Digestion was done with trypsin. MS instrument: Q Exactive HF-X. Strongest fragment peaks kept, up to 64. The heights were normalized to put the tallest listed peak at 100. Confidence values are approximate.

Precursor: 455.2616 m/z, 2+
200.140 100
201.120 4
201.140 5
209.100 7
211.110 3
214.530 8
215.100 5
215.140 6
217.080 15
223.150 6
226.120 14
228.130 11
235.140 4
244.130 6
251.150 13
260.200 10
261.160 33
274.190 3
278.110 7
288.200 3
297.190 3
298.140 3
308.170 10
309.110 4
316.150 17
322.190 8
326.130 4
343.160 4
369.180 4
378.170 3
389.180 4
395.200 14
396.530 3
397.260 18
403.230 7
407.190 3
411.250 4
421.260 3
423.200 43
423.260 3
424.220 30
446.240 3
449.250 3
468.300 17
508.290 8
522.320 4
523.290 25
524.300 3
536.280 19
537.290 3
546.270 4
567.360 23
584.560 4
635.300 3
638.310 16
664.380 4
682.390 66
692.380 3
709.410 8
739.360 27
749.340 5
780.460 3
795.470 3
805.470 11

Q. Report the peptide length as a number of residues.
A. It has 8 residues.

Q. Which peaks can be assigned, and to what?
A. 260.200: y2, 397.260: y3, 468.300: y4, 567.360: y5, 682.390: y6, 795.470: y7, 228.130: b2, 343.160: b3, 664.380: y6-H2O, 211.110: b2-NH3, 326.130: b3-NH3, 424.220: b4-H2O, 200.140: a2, 251.150: internal HL, 308.170: internal VAH, 322.190: internal AHL, 423.200: internal DVAH

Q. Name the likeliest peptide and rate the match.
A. NIDVAHLK [99%]

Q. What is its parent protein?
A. Glycine cleavage system P protein (Gldc, A0A8I6AWV3), residues 667 to 674; the same sequence is also encoded elsewhere (other genes: 1).

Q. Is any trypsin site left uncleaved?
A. No.

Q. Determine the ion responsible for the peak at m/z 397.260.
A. Identity of m/z 397.260: y3 - the last 3 residues (HLK), charge 1+.